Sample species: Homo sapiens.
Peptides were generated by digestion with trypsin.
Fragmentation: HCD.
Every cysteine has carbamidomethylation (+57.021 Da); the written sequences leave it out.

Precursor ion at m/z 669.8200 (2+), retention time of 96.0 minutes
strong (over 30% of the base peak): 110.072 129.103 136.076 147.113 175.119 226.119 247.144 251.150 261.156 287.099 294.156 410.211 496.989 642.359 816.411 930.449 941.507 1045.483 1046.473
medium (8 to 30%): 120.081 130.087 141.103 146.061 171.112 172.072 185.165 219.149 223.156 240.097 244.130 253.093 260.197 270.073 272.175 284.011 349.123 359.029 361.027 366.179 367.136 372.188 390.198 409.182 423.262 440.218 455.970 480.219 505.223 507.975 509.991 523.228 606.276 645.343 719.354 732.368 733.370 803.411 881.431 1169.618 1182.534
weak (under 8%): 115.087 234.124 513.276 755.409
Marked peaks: 147.11 = y1 +K, 261.16 = y2 +N, 390.20 = y3 +E, 505.22 = y4 +D, 606.28 = y5 +T, 719.35 = y6 +L, 816.41 = y7 +P, 930.45 = y8 +N, 1045.48 = y9 +D, 1182.53 = y10 +H, 294.16 = b2 +(+43.01)-LH, 409.18 = b3 +D, 523.23 = b4 +N, 733.37 = b6 +PL, 130.09 = y1-NH3, 244.13 = y2-NH3, 372.19 = y3-H2O, 129.10 = a1, 253.09 = int. HD, 367.14 = int. HDN, 440.22 = int. DNPL, 110.07 = immonium H
Candidate: (+43.01)-LHDNPLTDENK (0.99)
Mods: carbamylation on the N-terminus | Calculated mass: 1337.6212 Da | Precursor error: +3.2 ppm | From protein: N-alpha-acetyltransferase 15, NatA auxiliary subunit (NAA15, Q9BXJ9) | Position in protein: 568-578 | Observed mass: 1337.625 Da | Stretches of unproven order: none